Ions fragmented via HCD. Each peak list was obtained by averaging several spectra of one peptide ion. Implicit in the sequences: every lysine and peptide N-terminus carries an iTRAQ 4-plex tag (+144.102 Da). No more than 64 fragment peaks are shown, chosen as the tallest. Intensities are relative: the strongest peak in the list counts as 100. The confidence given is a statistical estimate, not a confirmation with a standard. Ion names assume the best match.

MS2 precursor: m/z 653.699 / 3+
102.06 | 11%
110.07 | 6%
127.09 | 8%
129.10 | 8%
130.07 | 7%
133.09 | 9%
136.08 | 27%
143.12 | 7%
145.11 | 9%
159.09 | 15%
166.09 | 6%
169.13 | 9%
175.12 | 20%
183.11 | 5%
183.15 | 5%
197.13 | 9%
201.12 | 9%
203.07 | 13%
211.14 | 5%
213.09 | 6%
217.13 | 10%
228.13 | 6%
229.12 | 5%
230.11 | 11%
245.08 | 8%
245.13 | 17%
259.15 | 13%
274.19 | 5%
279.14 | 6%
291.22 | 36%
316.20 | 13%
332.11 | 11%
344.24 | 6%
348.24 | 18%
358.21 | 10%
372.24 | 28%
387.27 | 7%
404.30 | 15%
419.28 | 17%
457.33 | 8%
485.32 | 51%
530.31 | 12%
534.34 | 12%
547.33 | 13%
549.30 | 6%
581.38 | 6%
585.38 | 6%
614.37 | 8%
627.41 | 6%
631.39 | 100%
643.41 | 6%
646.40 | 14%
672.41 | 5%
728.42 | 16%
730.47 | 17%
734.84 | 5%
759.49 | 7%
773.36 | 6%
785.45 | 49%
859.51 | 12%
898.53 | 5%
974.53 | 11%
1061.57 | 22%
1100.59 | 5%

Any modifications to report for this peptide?
No, none.

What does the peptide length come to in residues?
16 amino acid residues.

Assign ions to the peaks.
175.12 is y1 +R | 274.19 is y2 +V | 387.27 is y3 +I | 534.34 is y4 +F | 631.39 is y5 +P | 316.20 is y5++ | 730.47 is y6 +V | 859.51 is y7 +E | 974.53 is y8 +D | 1061.57 is y9 +S | 259.15 is b1 +N | 372.24 is b2 +I | 485.32 is b3 +L | 728.42 is b5 +WG | 785.45 is b6 +G | 898.53 is b7 +I | 1100.59 is b9 +SD | 614.37 is y5-NH3 | 344.24 is a2 | 457.33 is a3 | 169.13 is internal VP-CO | 183.11 is internal IS-H2O | 197.13 is internal VP | 201.12 is internal IS | 203.07 is internal SD | 217.13 is internal PF-CO | 228.13 is internal GGI | 229.12 is internal EV | 245.08 is internal DE | 245.13 is internal PF | 332.11 is internal SDE | 358.21 is internal PFI | 102.06 is imm. E | 159.09 is imm. W | 145.11 is intact tag

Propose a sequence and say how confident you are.
NILWGGISDEVPFIVR - 0.99

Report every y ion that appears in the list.
y1, y2, y3, y4, y5, y6, y7, y8 and y9.

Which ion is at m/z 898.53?
What appears at m/z 898.53 is b7, namely the first 7 residues (NILWGGI), charge 1+.

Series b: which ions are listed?
b1, b2, b3, b5, b6, b7 and b9.